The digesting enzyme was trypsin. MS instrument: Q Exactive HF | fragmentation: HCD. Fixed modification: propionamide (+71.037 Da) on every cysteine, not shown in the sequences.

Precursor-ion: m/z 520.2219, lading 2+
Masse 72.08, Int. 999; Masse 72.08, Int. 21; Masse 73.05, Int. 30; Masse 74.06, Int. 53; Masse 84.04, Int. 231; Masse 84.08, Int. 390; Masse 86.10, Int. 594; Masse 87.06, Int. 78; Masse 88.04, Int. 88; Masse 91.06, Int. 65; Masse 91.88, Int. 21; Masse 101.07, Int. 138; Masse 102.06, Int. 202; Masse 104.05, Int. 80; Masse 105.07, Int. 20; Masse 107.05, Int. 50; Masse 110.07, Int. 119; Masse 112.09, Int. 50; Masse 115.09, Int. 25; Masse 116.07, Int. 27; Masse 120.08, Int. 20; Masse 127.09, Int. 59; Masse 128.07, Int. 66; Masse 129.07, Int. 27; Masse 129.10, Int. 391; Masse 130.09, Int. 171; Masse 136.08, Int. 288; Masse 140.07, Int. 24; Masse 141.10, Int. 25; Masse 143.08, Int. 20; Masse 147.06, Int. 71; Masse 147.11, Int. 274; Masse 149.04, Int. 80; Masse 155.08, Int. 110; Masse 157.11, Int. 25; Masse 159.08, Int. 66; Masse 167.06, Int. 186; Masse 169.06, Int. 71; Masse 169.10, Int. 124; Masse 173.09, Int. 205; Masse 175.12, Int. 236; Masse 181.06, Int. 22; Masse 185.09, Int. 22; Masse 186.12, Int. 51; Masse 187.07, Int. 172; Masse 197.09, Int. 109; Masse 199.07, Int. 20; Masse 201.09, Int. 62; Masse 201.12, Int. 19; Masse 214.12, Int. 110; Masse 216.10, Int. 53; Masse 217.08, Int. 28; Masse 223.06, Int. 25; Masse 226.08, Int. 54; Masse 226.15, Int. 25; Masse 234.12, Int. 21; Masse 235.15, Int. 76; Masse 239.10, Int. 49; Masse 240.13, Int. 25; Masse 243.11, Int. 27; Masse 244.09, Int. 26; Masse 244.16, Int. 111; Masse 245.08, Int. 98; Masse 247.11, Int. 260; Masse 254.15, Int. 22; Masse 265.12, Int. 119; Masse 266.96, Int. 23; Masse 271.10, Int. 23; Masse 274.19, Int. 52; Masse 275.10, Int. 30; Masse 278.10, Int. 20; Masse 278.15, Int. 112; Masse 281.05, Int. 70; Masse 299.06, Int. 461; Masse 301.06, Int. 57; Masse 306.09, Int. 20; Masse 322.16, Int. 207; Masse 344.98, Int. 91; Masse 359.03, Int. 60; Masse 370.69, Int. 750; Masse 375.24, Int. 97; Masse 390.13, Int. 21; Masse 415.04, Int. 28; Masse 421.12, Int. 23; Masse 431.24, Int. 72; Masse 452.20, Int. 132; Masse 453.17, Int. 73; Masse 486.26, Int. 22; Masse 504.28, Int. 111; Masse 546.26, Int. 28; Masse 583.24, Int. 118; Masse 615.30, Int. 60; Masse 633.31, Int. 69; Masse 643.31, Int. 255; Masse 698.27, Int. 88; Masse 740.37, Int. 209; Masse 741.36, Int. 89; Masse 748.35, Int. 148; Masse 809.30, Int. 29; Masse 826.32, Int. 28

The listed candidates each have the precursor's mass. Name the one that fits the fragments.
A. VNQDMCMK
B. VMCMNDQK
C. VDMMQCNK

Option A. Ion types: b and y; matched: 7 for A, 1 for B and 1 for C.

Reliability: firm
Explained peaks: 147.11 [y1], 278.15 [y2], 452.20 [y3], 583.24 [y4], 698.27 [y5], 826.32 [y6], 214.12 [b2], 129.10 [y1-H2O], 130.09 [y1-NH3], 809.30 [y6-NH3], 197.09 [b2-NH3], 186.12 [a2], 421.12 [int. DMC], 72.08 [imm V], 84.04 [imm Q-NH3], 84.08 [imm K-NH3], 87.06 [imm N], 88.04 [imm D], 101.07 [imm Q], 104.05 [imm M]